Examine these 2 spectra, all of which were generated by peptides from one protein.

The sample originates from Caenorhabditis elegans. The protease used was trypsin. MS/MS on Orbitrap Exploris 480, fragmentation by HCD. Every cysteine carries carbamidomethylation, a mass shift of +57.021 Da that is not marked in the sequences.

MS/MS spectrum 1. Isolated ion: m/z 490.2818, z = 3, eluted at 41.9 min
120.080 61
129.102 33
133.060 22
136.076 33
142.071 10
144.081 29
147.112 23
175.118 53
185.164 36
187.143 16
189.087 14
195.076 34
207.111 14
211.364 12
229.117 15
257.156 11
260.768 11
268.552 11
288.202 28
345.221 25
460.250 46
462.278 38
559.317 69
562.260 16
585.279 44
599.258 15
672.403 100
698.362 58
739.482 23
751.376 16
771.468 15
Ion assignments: y1+ +R 175.118 | y3+ +AV 345.221 | y4+ +D 460.250 | y5+ +V 559.317 | y6+ +L 672.403 | y7+ +V 771.468 | b5+ 585.279 | b6+ +I 698.362 | y2-NH3+ 257.156
Leading candidate: KNMPNIVLVDAVR (confidence 99%)

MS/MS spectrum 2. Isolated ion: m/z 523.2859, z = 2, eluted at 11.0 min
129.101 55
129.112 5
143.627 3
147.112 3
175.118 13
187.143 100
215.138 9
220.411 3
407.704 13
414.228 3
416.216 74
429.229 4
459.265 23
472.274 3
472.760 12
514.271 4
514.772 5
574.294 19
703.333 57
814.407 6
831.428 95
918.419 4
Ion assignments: y1+ +R 175.118 | y4+ +NGI 459.265 | y5+ +D 574.294 | y6+ +E 703.333 | y7+ +K 831.428 | y7++ 416.216 | y8++ +I 472.760 | b2+ +TI 215.138 | b4+ +KE 472.274 | y7-NH3+ 814.407 | y7-NH3++ 407.704 | a2+ 187.143 | precursor-NH3++ 514.772 | imm(R) 129.112
Leading candidate: TIKEDNGIR (confidence 99%)

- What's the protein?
  Probable 3-ketoacyl-CoA thiolase (hadb-1, P34255).

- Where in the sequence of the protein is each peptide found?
  KNMPNIVLVDAVR (21-33), TIKEDNGIR (248-256).

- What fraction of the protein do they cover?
  Residues covered: 22; residues in the protein: 448; coverage: 5%.